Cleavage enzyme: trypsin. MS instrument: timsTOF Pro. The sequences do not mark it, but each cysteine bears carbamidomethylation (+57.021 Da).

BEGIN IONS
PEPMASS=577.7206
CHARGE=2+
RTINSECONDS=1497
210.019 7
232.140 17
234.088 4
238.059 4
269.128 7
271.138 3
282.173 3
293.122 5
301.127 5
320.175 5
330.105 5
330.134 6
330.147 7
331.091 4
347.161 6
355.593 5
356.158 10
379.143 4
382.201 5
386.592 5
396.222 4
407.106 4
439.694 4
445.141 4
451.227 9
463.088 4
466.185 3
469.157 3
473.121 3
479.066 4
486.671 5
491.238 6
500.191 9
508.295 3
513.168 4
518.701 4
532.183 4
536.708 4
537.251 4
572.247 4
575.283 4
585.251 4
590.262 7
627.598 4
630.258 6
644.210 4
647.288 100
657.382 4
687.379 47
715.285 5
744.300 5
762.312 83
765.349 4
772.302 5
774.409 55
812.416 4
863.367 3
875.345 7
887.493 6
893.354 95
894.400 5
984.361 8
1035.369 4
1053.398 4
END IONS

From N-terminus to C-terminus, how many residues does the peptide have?
The peptide is 10 residues long.

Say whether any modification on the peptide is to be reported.
Nope.

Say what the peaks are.
y2 (232.14), a2 (234.09), int(GGW) (301.13), y3-NH3 (330.15), y3 (347.16), int(CMD) (407.11), y5-H2O (572.25), y5 (590.26), y6-NH3 (630.26), y6 (647.29), y7-H2O (744.30), y7 (762.31), y8-H2O (875.35), y8 (893.35), y9-H2O (1035.37), y9 (1053.40)

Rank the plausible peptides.
- TCMDGGWDGR - 99%